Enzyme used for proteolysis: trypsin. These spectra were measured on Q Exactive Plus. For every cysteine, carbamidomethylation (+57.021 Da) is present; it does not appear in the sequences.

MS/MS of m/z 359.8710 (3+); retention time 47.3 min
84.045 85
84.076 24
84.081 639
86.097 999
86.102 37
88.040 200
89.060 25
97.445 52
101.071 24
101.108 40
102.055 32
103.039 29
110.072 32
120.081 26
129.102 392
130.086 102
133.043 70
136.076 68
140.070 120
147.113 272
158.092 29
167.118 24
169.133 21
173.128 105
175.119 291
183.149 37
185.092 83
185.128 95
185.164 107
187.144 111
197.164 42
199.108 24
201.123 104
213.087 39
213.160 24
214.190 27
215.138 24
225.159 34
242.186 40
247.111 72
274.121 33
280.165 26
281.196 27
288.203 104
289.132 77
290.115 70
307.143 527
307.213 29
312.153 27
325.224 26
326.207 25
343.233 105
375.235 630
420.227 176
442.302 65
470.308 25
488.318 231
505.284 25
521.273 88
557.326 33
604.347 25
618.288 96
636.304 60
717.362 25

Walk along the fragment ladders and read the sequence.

The precursor appears at m/z 359.8710 with charge 3+; its neutral mass is 1076.591 Da.

The y series is read from the C-terminus and starts from water plus a proton (19.018):
y1 147.113: +128.095 = K
y2 307.143: +160.030 = C(+57.02)
y3 420.227: +113.084 = L/I
y4 521.273: +101.046 = T
y5 636.304: +115.031 = D
Step from the last y ion to MH+: 441.29 = a gap, left open

b-ion ladder, read starting at the N-terminus, from a single proton (1.007):
b2 242.186: +241.179 = a gap consistent with K + L/I
b3 343.233: +101.047 = T
b4 442.302: +99.069 = V
b5 557.326: +115.024 = D

That gives <gap 241.179>TVDTLCK; these steps do not settle the rest. L stands for leucine or isoleucine, which have the same mass.

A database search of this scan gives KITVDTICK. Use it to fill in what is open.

- KI: calculated 241.179, observed 241.179
Total: 1076.590 Da calculated, 1076.591 Da from the precursor.

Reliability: high, 99%
Fragment matches: imm K-NH3 (84.08), imm L/I (86.10), imm D (88.04), a1 (101.11), y1-H2O (129.10), y1-NH3 (130.09), imm C(cam) (133.04), y1 (147.11), a2 (214.19), b2-NH3 (225.16), b2 (242.19), y2-H2O (289.13), y2-NH3 (290.12), y2 (307.14), b3-H2O (325.22), b3-NH3 (326.21), b3 (343.23), y3 (420.23), b4 (442.30), y4 (521.27), b5 (557.33), y5-H2O (618.29), y5 (636.30), y6-H2O (717.36)